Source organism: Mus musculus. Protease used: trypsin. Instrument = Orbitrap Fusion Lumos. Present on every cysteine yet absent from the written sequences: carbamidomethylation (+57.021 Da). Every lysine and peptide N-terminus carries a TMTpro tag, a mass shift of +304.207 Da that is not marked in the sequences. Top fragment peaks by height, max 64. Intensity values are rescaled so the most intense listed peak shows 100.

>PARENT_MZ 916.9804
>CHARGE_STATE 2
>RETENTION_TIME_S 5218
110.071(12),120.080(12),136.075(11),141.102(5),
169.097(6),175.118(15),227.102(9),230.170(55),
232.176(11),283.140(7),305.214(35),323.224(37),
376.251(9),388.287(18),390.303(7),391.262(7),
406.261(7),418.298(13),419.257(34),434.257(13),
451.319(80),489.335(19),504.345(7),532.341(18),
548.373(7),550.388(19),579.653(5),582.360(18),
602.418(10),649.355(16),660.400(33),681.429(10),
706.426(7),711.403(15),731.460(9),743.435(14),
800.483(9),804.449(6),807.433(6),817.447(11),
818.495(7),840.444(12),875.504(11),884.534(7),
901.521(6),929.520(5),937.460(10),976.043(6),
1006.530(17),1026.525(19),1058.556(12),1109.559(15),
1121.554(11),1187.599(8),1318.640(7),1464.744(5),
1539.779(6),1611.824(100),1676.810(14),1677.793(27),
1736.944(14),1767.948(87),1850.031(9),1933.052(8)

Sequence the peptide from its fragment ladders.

The precursor at m/z 916.9804, charge 2+, has a neutral mass of 1831.946 Da.

Take water plus a proton (19.018) as the start and read the y series from the C-terminus:
y1 451.319: +432.301 = K(+304.21)
y2 582.360: +131.041 = M
y3 711.403: +129.043 = E
y4 840.444: +129.041 = E
y5 1026.525: +186.081 = W
MH+ exceeds the last y ion by 806.43, corresponding to an open gap

b ladder as read from the N-terminus, with a proton (1.007) as the base:
b1 419.257: +418.250 = N with the terminal +304.21
b2 532.341: +113.084 = L/I
b3 660.400: +128.059 = Q
b4 807.433: +147.033 = M(+15.99)

Calculated mass 1831.946 Da; matched peptide NLQM[Oxidation]WEEMK. The ladders do not distinguish L from I.

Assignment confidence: 0.99
Identified fragments: 451.319 -> y1 | 582.360 -> y2 | 711.403 -> y3 | 840.444 -> y4 | 1026.525 -> y5 | 419.257 -> b1 | 532.341 -> b2 | 660.400 -> b3 | 807.433 -> b4 | 1109.559 -> y6-CH4SO | 743.435 -> b4-CH4SO | 929.520 -> b5-CH4SO | 1058.556 -> b6-CH4SO | 1187.599 -> b7-CH4SO | 1318.640 -> b8-CH4SO | 391.262 -> a1 | 504.345 -> a2 | 305.214 -> intact tag